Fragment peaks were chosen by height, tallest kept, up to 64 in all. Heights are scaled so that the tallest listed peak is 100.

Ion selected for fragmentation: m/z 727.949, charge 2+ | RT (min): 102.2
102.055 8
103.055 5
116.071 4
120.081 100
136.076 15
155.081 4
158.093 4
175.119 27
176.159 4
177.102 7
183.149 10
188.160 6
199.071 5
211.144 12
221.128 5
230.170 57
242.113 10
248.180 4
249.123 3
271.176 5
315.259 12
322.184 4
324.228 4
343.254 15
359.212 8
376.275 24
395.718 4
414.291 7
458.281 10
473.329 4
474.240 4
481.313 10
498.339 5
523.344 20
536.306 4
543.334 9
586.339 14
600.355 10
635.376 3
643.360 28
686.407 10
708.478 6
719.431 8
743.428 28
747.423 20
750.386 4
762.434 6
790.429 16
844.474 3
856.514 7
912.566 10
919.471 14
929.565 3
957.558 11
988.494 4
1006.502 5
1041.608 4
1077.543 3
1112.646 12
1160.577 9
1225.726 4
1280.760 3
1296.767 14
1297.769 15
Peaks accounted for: Imm-E (102.055); Imm-F (120.081); y1-NH3 (158.093); y1 (175.119); intact tag (230.170); y2-NH3 (271.176); a1 (315.259); int. LPL (324.228); b1 (343.254); b2 (414.291); y4-NH3 (481.313); y4 (498.339); b3 (543.334); b4 (600.355); y6 (708.478); precursor-NH3++ (719.431); b5 (747.423); b6 (844.474); y8 (912.566); a7 (929.565); b7 (957.558); y9 (1041.608); y10 (1112.646)
Shortlist:
1. [+229.1629]-LAEGFPLPLLR [confident]
Modifications: a TMT 6/10/11-plex tag on the N-terminus
Molecular formula: C67[13C]4H116N15[15N]O16
Protein match: Lipopolysaccharide-binding protein (LBP, Q2TBI0)
Neutral mass: 1453.883 Da

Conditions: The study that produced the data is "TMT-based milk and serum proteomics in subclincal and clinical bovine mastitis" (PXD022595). Origin (species): Bos taurus. Conditions of this sample: material: serum. Protein digestion was performed with trypsin. Acquisition instrument: Q Exactive.